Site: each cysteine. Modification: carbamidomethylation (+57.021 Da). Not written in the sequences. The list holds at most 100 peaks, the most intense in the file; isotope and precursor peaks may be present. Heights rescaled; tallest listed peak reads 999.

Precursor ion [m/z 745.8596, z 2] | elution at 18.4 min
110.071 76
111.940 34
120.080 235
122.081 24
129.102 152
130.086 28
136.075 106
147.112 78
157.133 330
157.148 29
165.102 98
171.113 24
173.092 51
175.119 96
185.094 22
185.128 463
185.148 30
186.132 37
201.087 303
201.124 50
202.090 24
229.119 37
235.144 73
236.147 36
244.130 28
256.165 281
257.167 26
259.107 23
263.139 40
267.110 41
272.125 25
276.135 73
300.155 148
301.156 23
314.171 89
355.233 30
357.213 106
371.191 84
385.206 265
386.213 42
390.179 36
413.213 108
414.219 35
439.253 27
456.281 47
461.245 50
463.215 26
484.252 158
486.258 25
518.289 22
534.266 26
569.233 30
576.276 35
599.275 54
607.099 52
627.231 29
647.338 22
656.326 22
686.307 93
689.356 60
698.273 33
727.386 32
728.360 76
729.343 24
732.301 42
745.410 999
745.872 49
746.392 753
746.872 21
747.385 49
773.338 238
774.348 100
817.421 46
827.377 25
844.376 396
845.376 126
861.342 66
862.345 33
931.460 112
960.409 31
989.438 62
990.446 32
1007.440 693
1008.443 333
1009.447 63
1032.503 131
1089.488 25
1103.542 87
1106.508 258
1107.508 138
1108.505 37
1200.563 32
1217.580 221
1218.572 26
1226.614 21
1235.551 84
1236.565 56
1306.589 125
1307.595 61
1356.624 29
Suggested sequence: unassigned
Observed mass: 1489.705 Da

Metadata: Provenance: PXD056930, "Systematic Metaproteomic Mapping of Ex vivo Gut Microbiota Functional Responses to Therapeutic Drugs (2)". Conditions of this sample: organism: human gut metagenome; material: feces (ex vivo cultured gut microbiota). The digesting enzyme was trypsin. Spectra were recorded on Orbitrap Exploris 480 using HCD fragmentation.